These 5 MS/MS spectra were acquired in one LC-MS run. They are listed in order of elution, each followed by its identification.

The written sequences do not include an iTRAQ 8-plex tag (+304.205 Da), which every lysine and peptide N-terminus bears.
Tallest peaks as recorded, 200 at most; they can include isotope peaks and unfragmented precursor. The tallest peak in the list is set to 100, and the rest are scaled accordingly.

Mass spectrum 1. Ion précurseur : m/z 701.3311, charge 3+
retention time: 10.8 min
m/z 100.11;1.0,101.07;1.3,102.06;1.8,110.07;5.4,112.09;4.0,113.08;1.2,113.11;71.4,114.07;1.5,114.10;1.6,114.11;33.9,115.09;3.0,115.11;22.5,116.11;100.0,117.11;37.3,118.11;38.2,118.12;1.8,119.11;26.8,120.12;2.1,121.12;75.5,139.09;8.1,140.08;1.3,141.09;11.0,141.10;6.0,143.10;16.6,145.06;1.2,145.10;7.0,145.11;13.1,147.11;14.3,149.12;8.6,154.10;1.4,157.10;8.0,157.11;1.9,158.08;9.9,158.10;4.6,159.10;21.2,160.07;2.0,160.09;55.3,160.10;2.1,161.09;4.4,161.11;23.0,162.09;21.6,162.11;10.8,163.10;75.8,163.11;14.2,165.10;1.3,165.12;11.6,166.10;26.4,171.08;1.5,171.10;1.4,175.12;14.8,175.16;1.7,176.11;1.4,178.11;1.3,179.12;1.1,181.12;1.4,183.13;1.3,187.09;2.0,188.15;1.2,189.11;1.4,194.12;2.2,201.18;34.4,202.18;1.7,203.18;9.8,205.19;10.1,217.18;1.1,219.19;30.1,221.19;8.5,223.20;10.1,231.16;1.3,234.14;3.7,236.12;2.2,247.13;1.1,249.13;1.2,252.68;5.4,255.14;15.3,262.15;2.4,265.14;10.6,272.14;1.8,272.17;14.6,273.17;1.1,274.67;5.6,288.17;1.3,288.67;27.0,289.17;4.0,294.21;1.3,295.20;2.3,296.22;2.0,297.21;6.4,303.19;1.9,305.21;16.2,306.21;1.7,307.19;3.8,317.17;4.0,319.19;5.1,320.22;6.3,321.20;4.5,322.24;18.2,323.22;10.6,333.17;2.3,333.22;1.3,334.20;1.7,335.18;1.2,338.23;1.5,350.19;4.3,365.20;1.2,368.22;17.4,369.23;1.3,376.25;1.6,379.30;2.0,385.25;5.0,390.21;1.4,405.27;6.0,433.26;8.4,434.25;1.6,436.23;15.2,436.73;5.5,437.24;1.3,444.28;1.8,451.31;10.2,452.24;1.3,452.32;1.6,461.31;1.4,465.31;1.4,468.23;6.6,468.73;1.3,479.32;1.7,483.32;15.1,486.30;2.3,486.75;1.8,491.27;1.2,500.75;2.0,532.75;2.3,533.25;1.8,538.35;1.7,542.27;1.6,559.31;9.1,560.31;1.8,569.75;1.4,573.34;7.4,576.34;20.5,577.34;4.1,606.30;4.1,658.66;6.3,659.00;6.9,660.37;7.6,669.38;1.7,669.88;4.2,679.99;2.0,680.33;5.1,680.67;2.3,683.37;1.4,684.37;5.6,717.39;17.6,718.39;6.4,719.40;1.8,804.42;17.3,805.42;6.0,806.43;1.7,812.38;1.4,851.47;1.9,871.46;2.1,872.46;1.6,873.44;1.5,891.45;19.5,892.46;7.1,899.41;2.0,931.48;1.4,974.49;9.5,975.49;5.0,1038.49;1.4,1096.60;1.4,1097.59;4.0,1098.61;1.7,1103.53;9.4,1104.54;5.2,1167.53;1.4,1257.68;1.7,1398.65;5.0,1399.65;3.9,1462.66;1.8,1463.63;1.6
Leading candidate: RDPM(+15.99)DEM(+15.99)SSGSSTLPR 0.99
Calculated monoisotopic mass: 2100.9723 Da
Share of listed intensity explained: 48%
Protein match: Receptor expression-enhancing protein (A0A3Q1G669)
Taxon: Acanthochromis polyacanthus
Marked peaks: 175.12 [y1] | 272.17 [y2] | 385.25 [y3] | 486.30 [y4] | 573.34 [y5] | 660.37 [y6] | 717.39 [y7] | 804.42 [y8] | 891.45 [y9] | 1038.49 [y10] | 1167.53 [y11] | 461.31 [b1] | 231.16 [b1(2+)] | 576.34 [b2] | 288.67 [b2(2+)] | 468.23 [b5(2+)] | 532.75 [b6(2+)] | 157.11 [y1-H2O] | 255.14 [y2-NH3] | 368.22 [y3-NH3] | 350.19 [y7-H2O(2+)] | 873.44 [y9-H2O] | 974.49 [y10-CH4SO] | 1103.53 [y11-CH4SO] | 559.31 [b2-NH3] | 871.46 [b5-CH4SO] | 679.99 [p-CH4SO(3+)] | 102.06 [imm E] | 112.09 [imm R-NH3] | 305.21 [whole tag] | 113.11 [tag reporter] | 114.11 [tag reporter] | 115.11 [tag reporter] | 116.11 [tag reporter] | 117.11 [tag reporter] | 118.11 [tag reporter] | 118.12 [tag reporter] | 119.11 [tag reporter] | 120.12 [tag reporter] | 121.12 [tag reporter] | 273.17 [y2 iso1] | 289.17 [b2(2+) iso1] | 306.21 [whole tag iso1] | 369.23 [y3-NH3 iso1] | 468.73 [b5(2+) iso1] | 533.25 [b6(2+) iso1] | 560.31 [b2-NH3 iso1] | 577.34 [b2 iso1] | 718.39 [y7 iso1] | 719.40 [y7 iso2] | 805.42 [y8 iso1] | 806.43 [y8 iso2] | 872.46 [b5-CH4SO iso1] | 892.46 [y9 iso1] | 975.49 [y10-CH4SO iso1] | 1104.54 [y11-CH4SO iso1]

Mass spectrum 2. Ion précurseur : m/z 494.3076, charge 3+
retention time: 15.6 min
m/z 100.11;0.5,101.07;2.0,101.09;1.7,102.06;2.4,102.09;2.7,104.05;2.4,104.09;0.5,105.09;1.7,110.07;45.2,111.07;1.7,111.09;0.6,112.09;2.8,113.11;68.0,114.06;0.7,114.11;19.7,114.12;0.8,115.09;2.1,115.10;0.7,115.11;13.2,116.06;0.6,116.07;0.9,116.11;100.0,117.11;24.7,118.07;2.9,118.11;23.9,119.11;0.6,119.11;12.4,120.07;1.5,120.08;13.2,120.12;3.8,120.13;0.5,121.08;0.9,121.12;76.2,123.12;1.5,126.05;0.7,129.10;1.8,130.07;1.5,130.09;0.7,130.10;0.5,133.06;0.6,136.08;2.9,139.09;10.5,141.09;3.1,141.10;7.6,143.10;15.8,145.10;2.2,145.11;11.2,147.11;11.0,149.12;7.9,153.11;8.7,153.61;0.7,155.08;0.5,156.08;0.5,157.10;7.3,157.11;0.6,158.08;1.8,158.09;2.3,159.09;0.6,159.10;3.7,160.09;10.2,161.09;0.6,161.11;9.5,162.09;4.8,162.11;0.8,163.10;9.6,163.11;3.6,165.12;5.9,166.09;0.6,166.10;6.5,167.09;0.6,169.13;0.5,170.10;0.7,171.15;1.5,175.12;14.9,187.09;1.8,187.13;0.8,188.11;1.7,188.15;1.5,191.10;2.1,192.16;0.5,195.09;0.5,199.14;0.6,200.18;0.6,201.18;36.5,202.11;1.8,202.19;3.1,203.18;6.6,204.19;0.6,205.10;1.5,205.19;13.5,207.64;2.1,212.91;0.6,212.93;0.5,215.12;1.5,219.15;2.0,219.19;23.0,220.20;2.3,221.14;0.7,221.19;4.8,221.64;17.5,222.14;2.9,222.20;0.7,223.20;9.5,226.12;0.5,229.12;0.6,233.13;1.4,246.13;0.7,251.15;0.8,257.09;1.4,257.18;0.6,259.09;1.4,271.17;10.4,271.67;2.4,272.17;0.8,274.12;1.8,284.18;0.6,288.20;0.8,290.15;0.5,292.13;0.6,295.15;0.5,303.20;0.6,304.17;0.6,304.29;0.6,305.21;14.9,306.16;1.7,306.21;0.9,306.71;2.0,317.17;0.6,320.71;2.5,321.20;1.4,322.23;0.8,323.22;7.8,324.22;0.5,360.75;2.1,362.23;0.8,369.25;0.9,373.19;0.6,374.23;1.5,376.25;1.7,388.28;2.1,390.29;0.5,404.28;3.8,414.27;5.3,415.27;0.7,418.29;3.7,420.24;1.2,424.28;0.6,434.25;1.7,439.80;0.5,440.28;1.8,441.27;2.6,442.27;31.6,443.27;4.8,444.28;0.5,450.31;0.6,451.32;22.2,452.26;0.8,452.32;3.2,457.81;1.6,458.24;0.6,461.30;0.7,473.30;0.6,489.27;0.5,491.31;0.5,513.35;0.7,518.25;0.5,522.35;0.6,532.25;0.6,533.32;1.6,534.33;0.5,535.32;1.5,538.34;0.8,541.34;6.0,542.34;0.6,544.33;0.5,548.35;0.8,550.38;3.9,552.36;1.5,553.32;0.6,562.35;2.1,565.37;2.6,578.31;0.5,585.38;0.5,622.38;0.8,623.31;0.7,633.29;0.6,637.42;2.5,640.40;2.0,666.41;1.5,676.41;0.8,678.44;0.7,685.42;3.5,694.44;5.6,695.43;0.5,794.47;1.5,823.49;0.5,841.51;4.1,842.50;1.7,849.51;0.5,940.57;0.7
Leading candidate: HVVFGSVK 0.99
Calculated monoisotopic mass: 1479.9023 Da
Share of listed intensity explained: 56%
Protein match: Peptidyl-prolyl cis-trans isomerase (A0A3Q1GVX0)
Taxon: Acanthochromis polyacanthus
Marked peaks: 451.32 [y1] | 550.38 [y2] | 637.42 [y3] | 694.44 [y4] | 841.51 [y5] | 940.57 [y6] | 442.27 [b1] | 221.64 [b1(2+)] | 541.34 [b2] | 271.17 [b2(2+)] | 640.40 [b3] | 320.71 [b3(2+)] | 823.49 [y5-H2O] | 414.27 [a1] | 513.35 [a2] | 274.12 [internal FGS-H2O] | 292.13 [internal FGS] | 304.17 [internal VFG] | 110.07 [imm H] | 305.21 [whole tag] | 113.11 [tag reporter] | 114.11 [tag reporter] | 114.12 [tag reporter] | 115.11 [tag reporter] | 116.11 [tag reporter] | 117.11 [tag reporter] | 118.11 [tag reporter] | 119.11 [tag reporter] | 119.11 [tag reporter] | 120.12 [tag reporter] | 121.12 [tag reporter] | 111.07 [imm H iso1] | 222.14 [b1(2+) iso1] | 271.67 [b2(2+) iso1] | 443.27 [b1 iso1] | 444.28 [b1 iso2] | 452.32 [y1 iso1] | 542.34 [b2 iso1]

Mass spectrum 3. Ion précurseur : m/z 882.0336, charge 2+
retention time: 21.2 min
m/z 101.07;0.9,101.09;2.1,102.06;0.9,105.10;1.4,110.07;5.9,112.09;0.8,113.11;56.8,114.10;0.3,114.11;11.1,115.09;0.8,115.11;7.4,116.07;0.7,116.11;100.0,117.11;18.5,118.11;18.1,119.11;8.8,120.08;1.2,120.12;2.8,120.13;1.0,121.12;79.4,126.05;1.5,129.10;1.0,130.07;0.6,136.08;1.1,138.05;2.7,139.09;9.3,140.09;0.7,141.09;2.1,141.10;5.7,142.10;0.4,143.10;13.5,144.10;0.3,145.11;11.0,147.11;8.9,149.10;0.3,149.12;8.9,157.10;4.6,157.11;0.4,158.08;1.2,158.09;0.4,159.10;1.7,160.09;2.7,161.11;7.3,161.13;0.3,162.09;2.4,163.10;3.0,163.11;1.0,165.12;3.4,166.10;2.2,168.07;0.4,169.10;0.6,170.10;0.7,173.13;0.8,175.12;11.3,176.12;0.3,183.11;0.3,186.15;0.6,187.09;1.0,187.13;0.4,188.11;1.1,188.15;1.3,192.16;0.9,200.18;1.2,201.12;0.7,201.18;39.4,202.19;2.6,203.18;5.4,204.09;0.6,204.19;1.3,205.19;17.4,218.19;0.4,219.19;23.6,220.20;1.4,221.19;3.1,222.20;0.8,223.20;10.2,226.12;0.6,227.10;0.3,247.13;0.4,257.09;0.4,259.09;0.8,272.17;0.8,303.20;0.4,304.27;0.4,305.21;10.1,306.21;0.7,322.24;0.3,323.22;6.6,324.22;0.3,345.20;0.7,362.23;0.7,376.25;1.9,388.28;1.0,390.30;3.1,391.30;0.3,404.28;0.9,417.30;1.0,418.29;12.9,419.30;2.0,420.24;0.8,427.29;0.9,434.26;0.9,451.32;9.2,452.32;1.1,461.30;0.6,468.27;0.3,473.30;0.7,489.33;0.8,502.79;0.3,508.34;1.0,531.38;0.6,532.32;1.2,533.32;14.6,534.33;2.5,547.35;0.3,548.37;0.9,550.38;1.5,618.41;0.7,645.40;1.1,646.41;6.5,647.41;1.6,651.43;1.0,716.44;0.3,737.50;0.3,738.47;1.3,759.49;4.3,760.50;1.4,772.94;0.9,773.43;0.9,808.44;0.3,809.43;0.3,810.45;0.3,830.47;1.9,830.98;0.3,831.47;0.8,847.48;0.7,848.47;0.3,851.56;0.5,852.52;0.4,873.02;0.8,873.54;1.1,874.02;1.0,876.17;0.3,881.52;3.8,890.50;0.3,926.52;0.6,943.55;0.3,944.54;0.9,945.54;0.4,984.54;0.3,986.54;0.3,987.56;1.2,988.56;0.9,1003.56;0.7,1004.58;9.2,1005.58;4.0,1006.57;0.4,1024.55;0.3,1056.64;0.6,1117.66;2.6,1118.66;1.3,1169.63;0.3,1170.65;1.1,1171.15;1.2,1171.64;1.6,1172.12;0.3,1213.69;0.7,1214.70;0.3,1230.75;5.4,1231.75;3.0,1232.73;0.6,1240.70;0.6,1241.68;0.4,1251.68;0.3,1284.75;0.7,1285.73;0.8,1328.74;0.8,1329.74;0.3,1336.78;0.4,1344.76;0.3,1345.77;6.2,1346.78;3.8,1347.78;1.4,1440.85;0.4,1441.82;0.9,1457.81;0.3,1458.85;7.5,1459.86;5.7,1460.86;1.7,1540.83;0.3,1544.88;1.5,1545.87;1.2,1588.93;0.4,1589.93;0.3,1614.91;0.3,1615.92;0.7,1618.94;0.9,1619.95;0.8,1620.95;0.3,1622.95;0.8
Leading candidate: IDIIPNKADR 0.95
Calculated monoisotopic mass: 1762.0562 Da
Share of listed intensity explained: 56%
Protein match: Heat shock protein 90, alpha (cytosolic), class B member 1 (A0A3Q1F6G4)
Taxon: Acanthochromis polyacanthus
Marked peaks: 175.12 [y1] | 1004.58 [y6] | 502.79 [y6(2+)] | 1117.66 [y7] | 1230.75 [y8] | 1345.77 [y9] | 418.29 [b1] | 533.32 [b2] | 646.41 [b3] | 759.49 [b4] | 157.11 [y1-H2O] | 158.09 [y1-NH3] | 890.50 [y5-NH3] | 987.56 [y6-NH3] | 1328.74 [y9-NH3] | 390.30 [a1] | 618.41 [a3] | 873.02 [p-H2O(2+)] | 112.09 [imm R-NH3] | 305.21 [whole tag] | 113.11 [tag reporter] | 114.11 [tag reporter] | 115.11 [tag reporter] | 116.11 [tag reporter] | 117.11 [tag reporter] | 118.11 [tag reporter] | 119.11 [tag reporter] | 120.12 [tag reporter] | 121.12 [tag reporter] | 176.12 [y1 iso1] | 306.21 [whole tag iso1] | 391.30 [a1 iso1] | 419.30 [b1 iso1] | 534.33 [b2 iso1] | 647.41 [b3 iso1] | 760.50 [b4 iso1] | 988.56 [y6-NH3 iso1] | 1005.58 [y6 iso1] | 1118.66 [y7 iso1] | 1231.75 [y8 iso1] | 1329.74 [y9-NH3 iso1] | 1346.78 [y9 iso1] | 1347.78 [y9 iso2]

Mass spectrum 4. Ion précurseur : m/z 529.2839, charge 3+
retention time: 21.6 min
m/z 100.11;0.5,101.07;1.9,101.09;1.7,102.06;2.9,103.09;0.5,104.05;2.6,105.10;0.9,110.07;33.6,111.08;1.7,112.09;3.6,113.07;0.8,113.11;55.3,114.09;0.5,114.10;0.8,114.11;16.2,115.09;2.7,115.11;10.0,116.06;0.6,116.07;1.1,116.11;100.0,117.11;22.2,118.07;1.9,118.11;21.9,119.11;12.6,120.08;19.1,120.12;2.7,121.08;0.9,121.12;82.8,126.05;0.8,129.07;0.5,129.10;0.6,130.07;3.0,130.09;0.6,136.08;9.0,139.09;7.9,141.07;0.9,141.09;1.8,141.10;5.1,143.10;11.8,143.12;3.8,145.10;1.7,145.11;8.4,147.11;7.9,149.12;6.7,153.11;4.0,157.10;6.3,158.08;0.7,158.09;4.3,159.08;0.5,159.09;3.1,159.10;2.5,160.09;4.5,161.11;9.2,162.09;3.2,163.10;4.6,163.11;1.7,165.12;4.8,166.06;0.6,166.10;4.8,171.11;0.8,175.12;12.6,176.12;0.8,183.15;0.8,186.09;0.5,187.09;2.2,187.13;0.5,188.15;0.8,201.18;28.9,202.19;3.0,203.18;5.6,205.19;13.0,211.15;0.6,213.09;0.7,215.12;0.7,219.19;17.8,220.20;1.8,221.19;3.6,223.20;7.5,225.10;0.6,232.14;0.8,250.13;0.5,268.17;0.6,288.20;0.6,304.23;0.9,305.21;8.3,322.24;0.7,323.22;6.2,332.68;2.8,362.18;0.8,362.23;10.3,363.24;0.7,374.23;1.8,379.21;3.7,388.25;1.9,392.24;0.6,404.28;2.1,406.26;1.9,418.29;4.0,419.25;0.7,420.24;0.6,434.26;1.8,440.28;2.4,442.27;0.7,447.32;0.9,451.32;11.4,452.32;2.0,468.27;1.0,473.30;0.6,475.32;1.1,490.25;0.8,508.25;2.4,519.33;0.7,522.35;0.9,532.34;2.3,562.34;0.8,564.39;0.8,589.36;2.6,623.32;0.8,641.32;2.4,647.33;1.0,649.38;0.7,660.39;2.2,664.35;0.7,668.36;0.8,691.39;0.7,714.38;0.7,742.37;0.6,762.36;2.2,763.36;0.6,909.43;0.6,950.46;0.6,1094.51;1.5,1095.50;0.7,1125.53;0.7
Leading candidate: GIGGAFDREFGR 0.90
Calculated monoisotopic mass: 1584.8315 Da
Share of listed intensity explained: 54%
Protein match: Heterogeneous nuclear ribonucleoprotein M (A0A3Q1FUW1)
Taxon: Acanthochromis polyacanthus
Marked peaks: 175.12 [y1] | 232.14 [y2] | 379.21 [y3] | 508.25 [y4] | 664.35 [y5] | 332.68 [y5(2+)] | 362.23 [b1] | 475.32 [b2] | 532.34 [b3] | 589.36 [b4] | 660.39 [b5] | 158.09 [y1-NH3] | 215.12 [y2-NH3] | 362.18 [y3-NH3] | 490.25 [y4-H2O] | 647.33 [y5-NH3] | 762.36 [y6-NH3] | 909.43 [y7-NH3] | 1094.51 [y10-NH3] | 447.32 [a2] | 102.06 [imm E] | 112.09 [imm R-NH3] | 305.21 [whole tag] | 113.11 [tag reporter] | 114.10 [tag reporter] | 114.11 [tag reporter] | 115.11 [tag reporter] | 116.11 [tag reporter] | 117.11 [tag reporter] | 118.11 [tag reporter] | 119.11 [tag reporter] | 120.12 [tag reporter] | 121.12 [tag reporter] | 176.12 [y1 iso1] | 763.36 [y6-NH3 iso1]

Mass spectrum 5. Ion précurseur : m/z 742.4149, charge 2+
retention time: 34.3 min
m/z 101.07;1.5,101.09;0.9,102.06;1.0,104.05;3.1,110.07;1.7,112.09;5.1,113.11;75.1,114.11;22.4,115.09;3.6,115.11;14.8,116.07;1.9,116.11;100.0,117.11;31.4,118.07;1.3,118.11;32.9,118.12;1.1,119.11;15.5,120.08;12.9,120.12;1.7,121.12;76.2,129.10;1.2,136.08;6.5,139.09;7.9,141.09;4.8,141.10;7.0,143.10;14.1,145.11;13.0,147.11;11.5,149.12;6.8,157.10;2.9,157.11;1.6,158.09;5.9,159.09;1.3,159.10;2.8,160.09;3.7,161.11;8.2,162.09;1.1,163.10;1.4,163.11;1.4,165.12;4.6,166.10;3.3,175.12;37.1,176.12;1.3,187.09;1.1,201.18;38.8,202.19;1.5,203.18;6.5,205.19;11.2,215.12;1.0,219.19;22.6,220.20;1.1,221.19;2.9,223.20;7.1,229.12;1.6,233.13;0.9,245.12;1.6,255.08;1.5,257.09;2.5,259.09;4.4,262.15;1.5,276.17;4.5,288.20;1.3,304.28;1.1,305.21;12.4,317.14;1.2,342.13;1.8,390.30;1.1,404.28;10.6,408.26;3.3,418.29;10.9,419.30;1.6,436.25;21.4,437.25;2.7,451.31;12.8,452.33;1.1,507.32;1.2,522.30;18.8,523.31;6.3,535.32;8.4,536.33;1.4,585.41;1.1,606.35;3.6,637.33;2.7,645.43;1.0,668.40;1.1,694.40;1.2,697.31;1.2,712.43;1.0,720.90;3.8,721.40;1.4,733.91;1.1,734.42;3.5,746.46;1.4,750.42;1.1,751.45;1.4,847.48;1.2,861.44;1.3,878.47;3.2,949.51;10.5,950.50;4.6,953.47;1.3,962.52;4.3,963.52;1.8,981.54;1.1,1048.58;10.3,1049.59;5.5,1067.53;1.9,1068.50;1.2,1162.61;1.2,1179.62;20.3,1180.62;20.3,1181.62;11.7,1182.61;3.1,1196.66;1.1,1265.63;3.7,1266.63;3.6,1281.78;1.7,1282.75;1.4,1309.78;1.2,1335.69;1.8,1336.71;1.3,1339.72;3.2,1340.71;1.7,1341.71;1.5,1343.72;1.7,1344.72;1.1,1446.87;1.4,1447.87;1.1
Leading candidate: MVAQLDLFSR 0.99
Calculated monoisotopic mass: 1482.8171 Da
Share of listed intensity explained: 58%
Protein match: Immunoglobulin (CD79A) binding protein 1 (A0A3Q1GRI5)
Taxon: Acanthochromis polyacanthus
Marked peaks: 175.12 [y1] | 262.15 [y2] | 522.30 [y4] | 637.33 [y5] | 750.42 [y6] | 878.47 [y7] | 949.51 [y8] | 1048.58 [y9] | 436.25 [b1] | 535.32 [b2] | 606.35 [b3] | 734.42 [b4] | 847.48 [b5] | 962.52 [b6] | 157.11 [y1-H2O] | 158.09 [y1-NH3] | 245.12 [y2-NH3] | 861.44 [y7-NH3] | 408.26 [a1] | 507.32 [a2] | 733.91 [p-NH3(2+)] | 101.07 [imm Q] | 104.05 [imm M] | 112.09 [imm R-NH3] | 113.11 [tag reporter] | 114.11 [tag reporter] | 115.11 [tag reporter] | 116.11 [tag reporter] | 117.11 [tag reporter] | 118.11 [tag reporter] | 118.12 [tag reporter] | 119.11 [tag reporter] | 120.12 [tag reporter] | 121.12 [tag reporter] | 176.12 [y1 iso1] | 437.25 [b1 iso1] | 523.31 [y4 iso1] | 536.33 [b2 iso1] | 963.52 [b6 iso1] | 1049.59 [y9 iso1]

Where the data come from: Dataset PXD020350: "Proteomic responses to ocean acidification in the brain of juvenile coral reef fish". In terms of species, the sample is from Acanthochromis polyacanthus. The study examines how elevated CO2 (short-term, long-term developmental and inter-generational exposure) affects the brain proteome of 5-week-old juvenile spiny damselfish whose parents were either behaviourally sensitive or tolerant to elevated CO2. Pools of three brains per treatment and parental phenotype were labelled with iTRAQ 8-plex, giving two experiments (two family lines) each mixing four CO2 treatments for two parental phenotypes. Conditions of this sample: material: whole brain; time: juvenile, 5 weeks old; extract: protein, tryptic peptides, SCX fractionated; mixed channels: control and elevated CO2 (short-term, long-term, inter-generational) for sensitive and tolerant parental phenotypes. Enzyme used for proteolysis: trypsin. The data come from Q Exactive HF.